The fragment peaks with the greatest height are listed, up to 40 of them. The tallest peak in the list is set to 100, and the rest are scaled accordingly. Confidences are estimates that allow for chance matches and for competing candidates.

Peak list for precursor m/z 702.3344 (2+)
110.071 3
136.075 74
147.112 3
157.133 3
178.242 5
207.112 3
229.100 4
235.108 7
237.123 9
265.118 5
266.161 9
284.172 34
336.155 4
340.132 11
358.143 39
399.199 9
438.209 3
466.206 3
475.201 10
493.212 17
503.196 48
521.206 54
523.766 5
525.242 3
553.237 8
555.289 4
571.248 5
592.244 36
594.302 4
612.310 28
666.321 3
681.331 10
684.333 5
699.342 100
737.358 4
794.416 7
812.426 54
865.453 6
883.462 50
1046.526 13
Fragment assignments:
H immonium 110.071
Y immonium 136.075
y1+ 147.112
YA-CO internal 207.112
a2+ 229.100
YA internal 235.108
TY-CO internal 237.123
TY internal 265.118
y2-H2O+ 266.161
y2+ 284.172
TYA internal 336.155
b3-H2O+ 340.132
b3+ 358.143
y3+ 399.199
a4+ 493.212
b4-H2O+ 503.196
b4+ 521.206
y10++ 523.766
y5+ 555.289
b5+ 592.244
y6-H2O+ 594.302
y6+ 612.310
y7-H2O+ 681.331
y7+ 699.342
y8-H2O+ 794.416
y8+ 812.426
y9-H2O+ 865.453
y9+ 883.462
y10+ 1046.526
Sequences that fit: {"C[Pyro-carbamidomethyl]LTYAISGGVDHK": "70%"}

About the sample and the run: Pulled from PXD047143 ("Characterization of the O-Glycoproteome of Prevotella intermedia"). The sample analysed here came from Prevotella intermedia ATCC 25611 = DSM 20706. The sample: strain: ATCC 25611. Proteolysis: trypsin. Acquisition details: instrument Orbitrap Fusion Lumos, fragmentation HCD.